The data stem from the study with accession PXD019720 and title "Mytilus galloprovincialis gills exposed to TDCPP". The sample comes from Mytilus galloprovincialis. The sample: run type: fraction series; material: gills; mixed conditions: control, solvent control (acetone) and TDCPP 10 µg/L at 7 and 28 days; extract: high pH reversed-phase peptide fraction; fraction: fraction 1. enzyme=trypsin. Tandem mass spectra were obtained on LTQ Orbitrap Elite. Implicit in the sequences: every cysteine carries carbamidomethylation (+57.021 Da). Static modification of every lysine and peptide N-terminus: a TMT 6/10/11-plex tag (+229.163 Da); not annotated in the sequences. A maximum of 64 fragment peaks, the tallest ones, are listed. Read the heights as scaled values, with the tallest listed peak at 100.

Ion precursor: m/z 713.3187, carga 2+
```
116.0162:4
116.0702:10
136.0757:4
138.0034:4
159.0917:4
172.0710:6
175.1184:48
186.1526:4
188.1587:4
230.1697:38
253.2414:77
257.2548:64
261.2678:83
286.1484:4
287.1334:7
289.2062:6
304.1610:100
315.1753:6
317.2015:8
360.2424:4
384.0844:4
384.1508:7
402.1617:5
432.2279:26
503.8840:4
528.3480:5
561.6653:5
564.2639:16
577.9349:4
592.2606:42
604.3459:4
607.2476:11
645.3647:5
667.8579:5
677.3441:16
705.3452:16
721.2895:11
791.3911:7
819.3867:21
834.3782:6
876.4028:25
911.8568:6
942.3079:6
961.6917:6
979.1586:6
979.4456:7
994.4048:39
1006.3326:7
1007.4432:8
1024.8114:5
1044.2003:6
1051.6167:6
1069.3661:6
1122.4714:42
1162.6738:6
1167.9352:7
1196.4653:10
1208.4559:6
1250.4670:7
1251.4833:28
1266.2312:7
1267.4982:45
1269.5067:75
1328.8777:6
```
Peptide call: SDCINGMDER (confidence 0.99)
PTMs: only the fixed ones; Formula: C52[13C]4H93N16[15N]O22S2; Precursor error: +0.1 ppm; Explained intensity: 48%; Protein's organism: Mytilus galloprovincialis; Observed mass: 1424.623 Da; Order not fixed by the main ion series: none
Fragment annotation:
```
116.0162:4 <unknown>
116.0702:10 <unknown>
136.0757:4 <unknown>
138.0034:4 <unknown>
159.0917:4 <unknown>
172.0710:6 <internal-NG>
175.1184:48 <y1>
186.1526:4 <unknown>
188.1587:4 <unknown>
230.1697:38 <tag ion>
253.2414:77 <unknown>
257.2548:64 <unknown>
261.2678:83 <unknown>
286.1484:4 <y2-H2O>
287.1334:7 <y2-NH3>
289.2062:6 <a1>
304.1610:100 <y2>
315.1753:6 <unknown>
317.2015:8 <b1>
360.2424:4 <unknown>
384.0844:4 <unknown>
384.1508:7 <unknown>
402.1617:5 <y3-NH3>
432.2279:26 <b2>
503.8840:4 <unknown>
528.3480:5 <unknown>
561.6653:5 <unknown>
564.2639:16 <a3>
577.9349:4 <unknown>
592.2606:42 <b3>
604.3459:4 <unknown>
607.2476:11 <y5>
645.3647:5 <unknown>
667.8579:5 <unknown>
677.3441:16 <a4>
705.3452:16 <b4>
721.2895:11 <y6>
791.3911:7 <a5>
819.3867:21 <b5>
834.3782:6 <y7>
876.4028:25 <b6>
911.8568:6 <unknown>
942.3079:6 <unknown>
961.6917:6 <unknown>
979.1586:6 <unknown>
979.4456:7 <a7>
994.4048:39 <y8>
1006.3326:7 <unknown>
1007.4432:8 <b7>
1024.8114:5 <unknown>
1044.2003:6 <unknown>
1051.6167:6 <unknown>
1069.3661:6 <unknown>
1122.4714:42 <b8>
1162.6738:6 <unknown>
1167.9352:7 <unknown>
1196.4653:10 <unknown>
1208.4559:6 <unknown>
1250.4670:7 <unknown>
1251.4833:28 <unknown>
1266.2312:7 <unknown>
1267.4982:45 <unknown>
1269.5067:75 <unknown>
1328.8777:6 <unknown>
```